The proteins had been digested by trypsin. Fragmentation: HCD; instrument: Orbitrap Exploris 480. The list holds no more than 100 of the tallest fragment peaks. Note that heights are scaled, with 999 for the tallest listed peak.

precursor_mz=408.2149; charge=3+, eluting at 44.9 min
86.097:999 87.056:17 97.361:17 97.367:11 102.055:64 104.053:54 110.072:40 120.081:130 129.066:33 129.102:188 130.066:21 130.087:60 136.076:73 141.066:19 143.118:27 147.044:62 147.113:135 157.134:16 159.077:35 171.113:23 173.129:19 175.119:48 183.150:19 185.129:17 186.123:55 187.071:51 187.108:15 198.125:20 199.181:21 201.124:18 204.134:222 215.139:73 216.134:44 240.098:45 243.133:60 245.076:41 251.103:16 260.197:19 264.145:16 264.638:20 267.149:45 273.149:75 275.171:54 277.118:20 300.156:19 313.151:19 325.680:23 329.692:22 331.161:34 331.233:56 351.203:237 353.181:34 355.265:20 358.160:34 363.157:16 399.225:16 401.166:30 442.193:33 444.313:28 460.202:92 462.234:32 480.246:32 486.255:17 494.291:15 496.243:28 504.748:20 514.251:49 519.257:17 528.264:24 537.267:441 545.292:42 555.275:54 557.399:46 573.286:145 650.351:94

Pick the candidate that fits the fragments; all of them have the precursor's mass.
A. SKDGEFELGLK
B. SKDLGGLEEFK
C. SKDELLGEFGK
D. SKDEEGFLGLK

Candidate C, SKDELLGEFGK.

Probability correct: 0.99
Peak labels:
  147.11 y1
  204.13 y2
  351.20 y3
  480.25 y4
  537.27 y5
  650.35 y6
  325.68 y6²⁺
  216.13 b2
  331.16 b3
  460.20 b4
  573.29 b5
  129.10 y1-H2O
  130.09 y1-NH3
  186.12 y2-H2O
  187.11 y2-NH3
  462.23 y4-H2O
  519.26 y5-H2O
  198.13 b2-H2O
  313.15 b3-H2O
  442.19 b4-H2O
  555.28 b5-H2O
  545.29 a5
  143.12 internal-LG-CO
  159.08 internal-GE-CO
  171.11 internal-LG
  187.07 internal-GE
  215.14 internal-EL-CO
  243.13 internal-EL
  245.08 internal-DE
  277.12 internal-EF
  300.16 internal-LGE
  358.16 internal-DEL
  486.26 internal-KDEL
  86.10 L/I immonium
  102.06 E immonium
  120.08 F immonium